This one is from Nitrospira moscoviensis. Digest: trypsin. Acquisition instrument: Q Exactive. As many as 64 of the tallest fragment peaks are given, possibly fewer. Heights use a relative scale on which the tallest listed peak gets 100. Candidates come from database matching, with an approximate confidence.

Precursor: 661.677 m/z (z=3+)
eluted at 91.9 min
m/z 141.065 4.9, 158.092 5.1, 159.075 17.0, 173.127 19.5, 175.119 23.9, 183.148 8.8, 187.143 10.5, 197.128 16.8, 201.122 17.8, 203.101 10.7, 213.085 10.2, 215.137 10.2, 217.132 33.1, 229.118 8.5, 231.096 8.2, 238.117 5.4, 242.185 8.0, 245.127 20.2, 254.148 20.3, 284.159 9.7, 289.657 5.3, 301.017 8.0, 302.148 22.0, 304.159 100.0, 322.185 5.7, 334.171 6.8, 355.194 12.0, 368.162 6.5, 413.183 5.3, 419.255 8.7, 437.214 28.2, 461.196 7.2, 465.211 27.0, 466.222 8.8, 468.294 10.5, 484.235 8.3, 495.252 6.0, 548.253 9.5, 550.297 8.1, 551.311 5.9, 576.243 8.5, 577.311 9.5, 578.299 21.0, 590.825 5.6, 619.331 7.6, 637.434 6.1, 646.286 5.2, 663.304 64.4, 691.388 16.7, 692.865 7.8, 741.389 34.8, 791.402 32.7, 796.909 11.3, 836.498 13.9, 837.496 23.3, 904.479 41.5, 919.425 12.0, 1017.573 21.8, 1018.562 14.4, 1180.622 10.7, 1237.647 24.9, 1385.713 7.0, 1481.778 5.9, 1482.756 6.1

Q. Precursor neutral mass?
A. Take the m/z, subtract 1.00728, multiply what remains by 3, and you get 1982.009 Da.

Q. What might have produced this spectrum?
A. ASLTEPFGYILKPFDER
Reliability: very high
Alternative assignments: none

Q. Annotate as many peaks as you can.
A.
141.065	b2-H2O
158.092	y1-NH3
159.075	b2
173.127	int(SL-CO)
175.119	y1
187.143	int(LT-CO)
197.128	int(LT-H2O)
201.122	int(SL)
203.101	int(TE-CO)
213.085	int(TE-H2O)
215.137	int(LT)
217.132	int(PF-CO)
231.096	int(TE)
242.185	int(LK)
245.127	int(PF)
254.148	b3-H2O
302.148	int(PFG)
304.159	y2
355.194	b4-H2O
368.162	int(FGY)
465.211	int(PFGY)
484.235	b5-H2O
548.253	y4-H2O
578.299	int(PFGYI)
590.825	y9^2
619.331	y10^2
646.286	y5-NH3
663.304	y5
692.865	y11^2
741.389	y12^2
791.402	y6
796.909	y13-H2O^2
904.479	y7
1017.573	y8
1180.622	y9
1237.647	y10
1481.778	y12

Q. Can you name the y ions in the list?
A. y1, y2, y5, y6, y7, y8, y9, y10, y11 and y12.

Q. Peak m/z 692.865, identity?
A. You are looking at y11^2 at m/z 692.865, which corresponds to the last 11 residues (FGYILKPFDER), charge 2+.

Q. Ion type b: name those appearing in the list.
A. b2.